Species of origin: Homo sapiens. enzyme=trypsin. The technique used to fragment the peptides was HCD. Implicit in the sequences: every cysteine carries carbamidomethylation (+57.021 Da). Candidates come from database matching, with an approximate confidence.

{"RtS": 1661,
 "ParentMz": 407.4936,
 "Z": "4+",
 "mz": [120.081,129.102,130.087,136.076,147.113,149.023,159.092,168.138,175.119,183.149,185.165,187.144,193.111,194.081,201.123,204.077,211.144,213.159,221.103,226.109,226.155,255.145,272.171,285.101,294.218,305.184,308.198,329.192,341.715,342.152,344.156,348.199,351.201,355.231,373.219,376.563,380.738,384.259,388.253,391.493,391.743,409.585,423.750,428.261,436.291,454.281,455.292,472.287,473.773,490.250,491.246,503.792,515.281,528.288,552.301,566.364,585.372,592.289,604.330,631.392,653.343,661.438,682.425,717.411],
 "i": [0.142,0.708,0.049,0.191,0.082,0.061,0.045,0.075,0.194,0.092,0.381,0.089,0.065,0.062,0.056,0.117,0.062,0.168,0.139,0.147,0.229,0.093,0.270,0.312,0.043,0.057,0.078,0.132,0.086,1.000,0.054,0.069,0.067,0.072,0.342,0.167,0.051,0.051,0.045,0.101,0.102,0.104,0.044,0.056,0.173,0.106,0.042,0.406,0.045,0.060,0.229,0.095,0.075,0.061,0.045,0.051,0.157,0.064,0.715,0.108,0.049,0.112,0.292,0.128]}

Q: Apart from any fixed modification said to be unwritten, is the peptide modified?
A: Yes, it carries oxidation on M2.

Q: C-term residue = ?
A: R = arginine.

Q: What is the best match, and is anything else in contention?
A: HM[Oxidation]PPLKPKPLVTPR - 99%

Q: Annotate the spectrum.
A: y1 at 175.119 | b2-CH4SO at 221.103 | y2-NH3 at 255.145 | y2 at 272.171 | b2 at 285.101 | int(PPL) at 308.198 | y6++ at 341.715 | b9+++ at 348.199 | y3 at 373.219 | p-CH4SO++++ at 391.493 | p-CH4SO++++ isotope at 391.743 | int(PPLK) at 436.291 | y4 at 472.287 | y10-NH3++ at 566.364 | y5 at 585.372 | b5 at 592.289 | int(PPLKPK) at 661.438 | y6 at 682.425